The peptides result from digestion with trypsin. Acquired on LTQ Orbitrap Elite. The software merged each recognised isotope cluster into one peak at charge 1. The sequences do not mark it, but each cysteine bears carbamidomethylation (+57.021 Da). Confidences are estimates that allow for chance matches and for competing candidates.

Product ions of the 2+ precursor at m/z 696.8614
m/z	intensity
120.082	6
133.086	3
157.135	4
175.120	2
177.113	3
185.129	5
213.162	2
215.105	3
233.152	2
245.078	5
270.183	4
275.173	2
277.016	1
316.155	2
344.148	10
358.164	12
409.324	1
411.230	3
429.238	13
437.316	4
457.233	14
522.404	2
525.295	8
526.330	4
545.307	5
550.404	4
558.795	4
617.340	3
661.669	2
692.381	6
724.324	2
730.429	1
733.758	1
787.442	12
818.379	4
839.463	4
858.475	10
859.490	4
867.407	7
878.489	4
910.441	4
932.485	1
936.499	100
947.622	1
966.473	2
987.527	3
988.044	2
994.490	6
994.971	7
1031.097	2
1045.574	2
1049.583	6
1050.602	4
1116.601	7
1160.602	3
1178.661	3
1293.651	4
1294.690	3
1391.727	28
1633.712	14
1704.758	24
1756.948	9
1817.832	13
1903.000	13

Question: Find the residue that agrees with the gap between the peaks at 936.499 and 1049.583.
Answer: gap=113.084; residue=leucine or isoleucine (L/I); residue mass=113.084

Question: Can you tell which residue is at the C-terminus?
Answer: Arginine (R)

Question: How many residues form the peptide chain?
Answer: The peptide is 12 residues long.

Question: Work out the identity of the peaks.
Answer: 936.499 (y8) | 457.233 (b4) | 429.238 (a4) | 358.164 (internal N[Deamidated]EL) | 344.148 (b3) | 525.295 (y9²⁺) | 120.082 (F immonium) | 1049.583 (y9) | 692.381 (y6) | 545.307 (y5) | 1293.651 (y11) | 215.105 (b2) | 316.155 (a3) | 175.120 (y1)

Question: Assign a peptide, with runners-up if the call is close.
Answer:
1. VN[Deamidated]ELPFFSSPVR | secure

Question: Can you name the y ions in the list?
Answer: y1, y5, y6, y8, y9 and y11.

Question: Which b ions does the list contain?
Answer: b2, b3 and b4.

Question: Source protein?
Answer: Malate dehydrogenase (A0A0B6VM41), residues 259 to 270.

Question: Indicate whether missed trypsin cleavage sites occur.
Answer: The peptide contains none.